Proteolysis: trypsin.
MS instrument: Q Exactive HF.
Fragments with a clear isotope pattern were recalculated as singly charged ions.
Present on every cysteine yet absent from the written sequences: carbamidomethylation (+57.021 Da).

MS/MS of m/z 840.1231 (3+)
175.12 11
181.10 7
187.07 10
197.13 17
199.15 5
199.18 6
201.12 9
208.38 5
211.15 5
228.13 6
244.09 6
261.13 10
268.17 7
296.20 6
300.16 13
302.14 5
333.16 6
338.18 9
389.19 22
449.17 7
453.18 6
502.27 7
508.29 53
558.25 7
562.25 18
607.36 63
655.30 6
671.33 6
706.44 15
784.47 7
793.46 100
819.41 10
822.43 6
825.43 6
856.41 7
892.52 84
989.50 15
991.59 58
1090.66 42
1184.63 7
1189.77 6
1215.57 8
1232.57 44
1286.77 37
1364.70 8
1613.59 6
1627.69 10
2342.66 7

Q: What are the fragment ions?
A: y1 (175.12) | y2 (338.18) | y4 (508.29) | y5 (607.36) | y7 (793.46) | y8 (892.52) | y9 (991.59) | y10 (1090.66) | y12 (1286.77) | b2 (187.07) | b3 (300.16) | b5 (562.25) | b9 (989.50) | b11 (1232.57) | b11-NH3 (1215.57) | int. PV (197.13) | int. LS (201.12) | int. NI (228.13) | int. NE (244.09) | int. PVV (296.20)

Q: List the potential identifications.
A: DAIDFLSNINEPVVVVSVVGLYR (0.99)

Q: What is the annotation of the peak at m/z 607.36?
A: That's y5 at m/z 607.36, in other words the last 5 residues (VGLYR), charge 1+.

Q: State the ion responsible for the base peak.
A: The ion y7 accounts for m/z 793.46: the last 7 residues (SVVGLYR), charge 1+.